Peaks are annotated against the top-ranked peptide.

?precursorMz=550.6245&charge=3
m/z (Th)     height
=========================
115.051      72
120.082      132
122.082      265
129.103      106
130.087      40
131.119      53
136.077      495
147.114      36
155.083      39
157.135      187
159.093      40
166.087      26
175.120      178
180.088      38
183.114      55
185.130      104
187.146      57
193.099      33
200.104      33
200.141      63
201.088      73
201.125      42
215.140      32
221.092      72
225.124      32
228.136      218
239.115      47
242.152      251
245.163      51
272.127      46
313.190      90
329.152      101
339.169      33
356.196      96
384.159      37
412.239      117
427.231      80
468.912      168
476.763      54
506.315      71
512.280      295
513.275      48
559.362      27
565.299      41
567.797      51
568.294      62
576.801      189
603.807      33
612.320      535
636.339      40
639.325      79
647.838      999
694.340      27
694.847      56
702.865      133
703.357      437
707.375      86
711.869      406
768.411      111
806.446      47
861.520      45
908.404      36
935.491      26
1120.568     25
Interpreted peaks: y1 +R 175.120; y7++ 412.239; y8++ +E 476.763; y9++ +A 512.280; y10++ +E 576.801; y11++ +A 612.320; y12++ +A 647.838; y13++ +Q 711.869; y14++ +L 768.411; b1 +[Carbamyl]-A 115.051; b2 +L 228.136; b3 +Q 356.196; b4 +A 427.231; y4-NH3 565.299; y5-NH3 636.339; y6-NH3 707.375; y7-NH3 806.446; y8-NH3 935.491; y10-H2O++ 567.797; y10-NH3++ 568.294; y11-NH3++ 603.807; y12-NH3++ 639.325; y13-H2O++ 702.865; y13-NH3++ 703.357; b3-NH3 339.169; a2 200.141; int(QA) 200.104; int(AE) 201.088; int(LQ) 242.152; int(AAE) 272.127; int(LQA) 313.190
Best match: [Carbamyl]-ALQAAEAEVAAHNRR
Confidence in the match: good, 85%
Next best: anything else, speculative, 15%
Mods: carbamylation on the N-terminus
Formula: C67H112N26O23
Calculated monoisotopic mass: 1648.8394 Da
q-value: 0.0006
Protein: Putative tropomyosin (A0A4D5RAX6)
Organism: Ixodes scapularis
Precursor neutral mass: 1648.852 Da
Stretches of unproven order: V9-R14

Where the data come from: The study covers Ixodes scapularis and Oryctolagus cuniculus. Sample conditions: extract: urea protein extract, trypsin digest. Proteins were proteolysed with trypsin. Note that the instrument was Q Exactive HF.